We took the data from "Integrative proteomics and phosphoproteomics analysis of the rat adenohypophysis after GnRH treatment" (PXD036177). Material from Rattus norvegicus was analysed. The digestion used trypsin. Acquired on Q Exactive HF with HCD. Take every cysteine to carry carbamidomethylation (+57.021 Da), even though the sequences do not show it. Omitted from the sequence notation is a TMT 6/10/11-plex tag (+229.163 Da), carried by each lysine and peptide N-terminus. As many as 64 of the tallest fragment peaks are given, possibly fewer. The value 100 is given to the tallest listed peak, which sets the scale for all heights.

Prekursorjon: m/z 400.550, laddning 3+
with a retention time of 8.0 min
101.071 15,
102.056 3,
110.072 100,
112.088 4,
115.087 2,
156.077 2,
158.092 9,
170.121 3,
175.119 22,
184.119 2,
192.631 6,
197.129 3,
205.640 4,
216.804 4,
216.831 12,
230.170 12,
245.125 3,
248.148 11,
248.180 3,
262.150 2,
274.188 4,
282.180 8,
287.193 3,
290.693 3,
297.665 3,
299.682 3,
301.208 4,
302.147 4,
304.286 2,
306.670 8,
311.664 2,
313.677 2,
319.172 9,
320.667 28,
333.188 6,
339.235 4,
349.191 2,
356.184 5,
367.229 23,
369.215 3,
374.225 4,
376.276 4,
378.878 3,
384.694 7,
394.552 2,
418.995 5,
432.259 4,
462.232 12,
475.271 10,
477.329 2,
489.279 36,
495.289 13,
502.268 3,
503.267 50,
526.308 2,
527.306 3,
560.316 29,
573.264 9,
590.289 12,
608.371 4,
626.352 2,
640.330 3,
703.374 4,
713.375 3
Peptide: GSEHAGIGSR
Conf.: 0.99
Molecular formula: C46[13C]4H83N16[15N]O17 | Bonds covered: 9 of 9 | Neutral mass: 1198.628 Da | Order not shown by the fragments: none
Identified fragments: imm E at 102.06 | imm H at 110.07 | imm R-NH3 at 112.09 | y1-NH3+ at 158.09 | y1+ at 175.12 | whole tag at 230.17 | y2-NH3+ at 245.13 | y2+ at 262.15 | b1+ at 287.19 | y3-NH3+ at 302.15 | b4-H2O++ at 311.66 | y3+ at 319.17 | b4++ at 320.67 | y7++ at 349.19 | b5++ at 356.18 | b2+ at 374.23 | b6++ at 384.69 | prec-H2O+++ at 394.55 | y4+ at 432.26 | a3+ at 475.27 | y5+ at 489.28 | b3+ at 503.27 | y6+ at 560.32 | b4+ at 640.33
Apparently also in the isolation window: HQLQEASR (3+, m/z 399.89): y3+ at 333.19 | y4+ at 462.23 | b2+ at 495.29 | y5+ at 590.29 | b3+ at 608.37 | y6+ at 703.37